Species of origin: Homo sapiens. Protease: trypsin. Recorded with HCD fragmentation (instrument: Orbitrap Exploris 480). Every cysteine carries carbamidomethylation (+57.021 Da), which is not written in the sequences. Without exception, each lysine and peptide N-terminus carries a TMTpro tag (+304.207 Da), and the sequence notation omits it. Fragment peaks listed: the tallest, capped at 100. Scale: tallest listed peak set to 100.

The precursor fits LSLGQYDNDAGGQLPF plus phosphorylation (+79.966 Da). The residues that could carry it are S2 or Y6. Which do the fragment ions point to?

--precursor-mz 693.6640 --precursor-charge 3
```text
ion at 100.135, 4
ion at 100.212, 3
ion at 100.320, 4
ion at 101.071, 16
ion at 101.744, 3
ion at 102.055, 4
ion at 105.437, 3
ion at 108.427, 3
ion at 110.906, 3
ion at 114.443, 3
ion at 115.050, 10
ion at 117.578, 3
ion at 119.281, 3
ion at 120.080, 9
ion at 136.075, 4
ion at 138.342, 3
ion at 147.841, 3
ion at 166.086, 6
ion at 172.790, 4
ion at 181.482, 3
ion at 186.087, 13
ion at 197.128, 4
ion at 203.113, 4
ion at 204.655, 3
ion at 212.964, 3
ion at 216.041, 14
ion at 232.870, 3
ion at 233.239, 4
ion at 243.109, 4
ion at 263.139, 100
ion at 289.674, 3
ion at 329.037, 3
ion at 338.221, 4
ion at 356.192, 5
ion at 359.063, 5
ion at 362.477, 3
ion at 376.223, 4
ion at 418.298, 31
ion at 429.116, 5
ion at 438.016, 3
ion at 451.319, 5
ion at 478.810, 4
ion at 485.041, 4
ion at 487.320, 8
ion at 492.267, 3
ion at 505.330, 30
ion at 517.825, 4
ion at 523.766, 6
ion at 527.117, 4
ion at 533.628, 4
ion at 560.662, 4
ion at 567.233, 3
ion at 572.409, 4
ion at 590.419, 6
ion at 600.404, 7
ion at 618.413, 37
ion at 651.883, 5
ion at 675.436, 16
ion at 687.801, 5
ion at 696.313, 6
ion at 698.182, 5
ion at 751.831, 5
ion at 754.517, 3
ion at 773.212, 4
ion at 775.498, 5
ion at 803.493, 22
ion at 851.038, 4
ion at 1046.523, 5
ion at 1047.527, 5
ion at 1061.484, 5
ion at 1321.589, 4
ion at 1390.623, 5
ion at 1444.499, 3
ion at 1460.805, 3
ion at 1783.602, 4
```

The modification is on Y6: LSLGQY[+79.9663]DNDAGGQLPF. ion(s): b2+ at 505.330, b3+ at 618.413 and b5+ at 803.493 | fits: Y6 | does not fit: S2.

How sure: 99%
Peak assignments:
* 263.139 = y2+
* 618.413 = b3+
* 418.298 = b1+
* 505.330 = b2+
* 803.493 = b5+
* 101.071 = Imm-Q
* 675.436 = b4+
* 216.041 = Imm-Y(ph)
* 186.087 = int(GQ)
* 115.050 = int(GG)
* 120.080 = Imm-F
* 487.320 = b2-H2O+
* 600.404 = b3-H2O+
* 166.086 = y1+
* 590.419 = a3+
* 1390.623 = b9+
* 1047.527 = b6+ isotope
* 775.498 = a5+
* 359.063 = int(Y[+79.9663]D)
* 1046.523 = b6+
* 429.116 = int(GQY[+79.9663])
* 356.192 = int(GGQL)
* 243.109 = int(GGQ)
* 136.075 = Imm-Y
* 376.223 = y3+